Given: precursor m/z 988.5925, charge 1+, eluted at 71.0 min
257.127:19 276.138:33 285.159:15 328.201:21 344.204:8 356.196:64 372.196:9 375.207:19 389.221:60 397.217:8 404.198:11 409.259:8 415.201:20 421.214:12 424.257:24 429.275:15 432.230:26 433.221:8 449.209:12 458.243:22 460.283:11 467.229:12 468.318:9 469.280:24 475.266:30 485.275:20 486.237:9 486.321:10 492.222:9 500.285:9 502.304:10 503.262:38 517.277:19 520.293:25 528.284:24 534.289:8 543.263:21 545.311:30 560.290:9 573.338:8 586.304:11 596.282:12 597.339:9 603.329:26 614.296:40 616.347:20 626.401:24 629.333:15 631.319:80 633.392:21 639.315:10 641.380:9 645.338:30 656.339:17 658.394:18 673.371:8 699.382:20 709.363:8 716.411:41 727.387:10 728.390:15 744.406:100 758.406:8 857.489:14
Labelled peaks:
ion	m/z
y4	486.321
y5	633.392
b3	257.127
b4	356.196
b5	503.262
b6	631.319
b7	744.406
b8	857.489
y4-H2O	468.318
b5-NH3	486.237
b6-NH3	614.296
b7-NH3	727.387
a4	328.201
a5	475.266
a6	603.329
a7	716.411
internal QGV	285.159
internal VFQ	375.207
internal FQI	389.221
internal QGVF	432.230
internal FQIL	502.304
Rank 1: AQGVFQILI (very high)
PTMs: none
Molecular formula: C47H77N11O12
Calculated mass: 987.5753 Da
Precursor mass error: +10.0 ppm
Bonds covered: 6 of 8
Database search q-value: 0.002
Measured neutral mass: 987.585 Da
Residues the ladder does not order: A1-G3

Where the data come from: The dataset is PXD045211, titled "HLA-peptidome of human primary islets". The analysed material came from Homo sapiens. The study asks how interferon-alpha changes the HLA class I peptide repertoire presented by pancreatic beta cells, relevant to type 1 diabetes. This dataset holds the validation arm: HLA-I-bound peptides eluted from untreated primary human islet preparations from two non-diabetic donors, each injected twice. Sample conditions: material: pancreatic islets; clinical group: non-diabetic donor; treatment: none (untreated); extract: HLA class I-bound peptides (W6/32 immunoprecipitation). No protease step here; the peptides were measured undigested. For these measurements the instrument was timsTOF SCP.